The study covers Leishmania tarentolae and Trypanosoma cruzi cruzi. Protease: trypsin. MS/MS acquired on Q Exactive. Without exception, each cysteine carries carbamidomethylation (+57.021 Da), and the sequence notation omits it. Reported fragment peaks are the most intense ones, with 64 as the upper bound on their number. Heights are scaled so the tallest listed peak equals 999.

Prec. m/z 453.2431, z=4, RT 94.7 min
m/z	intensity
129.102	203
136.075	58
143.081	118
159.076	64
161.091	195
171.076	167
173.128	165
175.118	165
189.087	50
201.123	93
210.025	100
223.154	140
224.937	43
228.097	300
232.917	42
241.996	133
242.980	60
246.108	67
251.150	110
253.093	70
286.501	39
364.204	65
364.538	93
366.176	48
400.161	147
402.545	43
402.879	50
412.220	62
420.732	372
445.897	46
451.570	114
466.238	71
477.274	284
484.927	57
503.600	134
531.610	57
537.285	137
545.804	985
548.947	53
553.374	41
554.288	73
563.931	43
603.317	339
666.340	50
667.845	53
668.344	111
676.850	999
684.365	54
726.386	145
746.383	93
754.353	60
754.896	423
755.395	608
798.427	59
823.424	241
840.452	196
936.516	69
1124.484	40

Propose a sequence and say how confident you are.
ISTGVFDHLPFQHRR - 0.99

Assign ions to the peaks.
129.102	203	?
136.075	58	?
143.081	118	?
159.076	64	internal TG
161.091	195	internal ST-CO
171.076	167	internal ST-H2O
173.128	165	a2
175.118	165	y1
189.087	50	internal ST
201.123	93	b2
210.025	100	?
223.154	140	internal HL-CO
224.937	43	?
228.097	300	internal STG-H2O
232.917	42	?
241.996	133	?
242.980	60	?
246.108	67	internal STG
251.150	110	internal HL
253.093	70	internal DH
286.501	39	?
364.204	65	y8+++
364.538	93	?
366.176	48	internal DHL
400.161	147	internal FDH
402.545	43	y9+++
402.879	50	y9+++ isotope
412.220	62	y6-NH3++
420.732	372	y6++
445.897	46	?
451.570	114	y10+++
466.238	71	?
477.274	284	y7++
484.927	57	?
503.600	134	y12+++
531.610	57	?
537.285	137	y13+++
545.804	985	y8++
548.947	53	?
553.374	41	?
554.288	73	?
563.931	43	?
603.317	339	y9++
666.340	50	?
667.845	53	y10-H2O++
668.344	111	y10-NH3++
676.850	999	y10++
684.365	54	?
726.386	145	y11++
746.383	93	y12-NH3++
754.353	60	?
754.896	423	y12++
755.395	608	y12++ isotope
798.427	59	?
823.424	241	y6-NH3
840.452	196	y6
936.516	69	y7-NH3
1124.484	40	?

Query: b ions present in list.
b2.

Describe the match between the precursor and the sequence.
The theoretical value, m/z 453.2431, yields a relative error of -0.1 ppm.

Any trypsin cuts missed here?
Yes, 1: after R14.

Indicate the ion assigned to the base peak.
m/z 676.850 is y10++: the last 10 residues (FDHLPFQHRR), charge 2+.